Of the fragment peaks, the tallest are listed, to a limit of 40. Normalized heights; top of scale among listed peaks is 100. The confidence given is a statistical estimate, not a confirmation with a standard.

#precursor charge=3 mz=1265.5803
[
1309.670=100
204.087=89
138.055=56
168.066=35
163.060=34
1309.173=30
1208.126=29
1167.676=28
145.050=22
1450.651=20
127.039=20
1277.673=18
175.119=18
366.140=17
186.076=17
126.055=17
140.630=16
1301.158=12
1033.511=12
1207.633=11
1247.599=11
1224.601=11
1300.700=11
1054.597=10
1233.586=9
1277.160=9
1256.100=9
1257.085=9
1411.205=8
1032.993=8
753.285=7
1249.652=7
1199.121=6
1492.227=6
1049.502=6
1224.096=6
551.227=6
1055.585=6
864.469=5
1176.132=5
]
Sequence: KIESINQQLLPLGN[+1378.4757]ISDNM[+15.9949]DR isolated at M+2
Confidence in the match: 0.90
Chemical formula: C153H258N32O76S
Explained intensity: 60%
Protein: Laminin subunit alpha-3 (LAMA3, Q16787)
Position in protein: 2352-2372
Neutral mass: 3793.719 Da (M+2 peak)
Stretches of unproven order: K1-L9, P11-I15, S16-D17, N18-D20
Assigned peaks: 138.055 (oxonium HexNAc fragment) | 168.066 (oxonium HexNAc-2H2O) | 175.119 (y1+) | 186.076 (oxonium HexNAc-H2O) | 204.087 (oxonium HexNAc) | 366.140 (oxonium HexHexNAc) | 551.227 (y4+) | 753.285 (y6+) | 1054.597 (b9+) | 1167.676 (b10+) | 1207.633 (Y0++) | 1208.126 (Y0++ isotope) | 1309.173 (Y1++) | 1309.670 (Y1++ isotope)

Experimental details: The sample under study is from Homo sapiens. Experimental condition: material: integrin adhesion complexes from keratinocytes; time: 72 h culture; extract: DTBP-crosslinked integrin adhesion complex isolation, in-gel trypsin digestion. The proteins underwent trypsin digestion. The mass spectrometer was Q Exactive HF.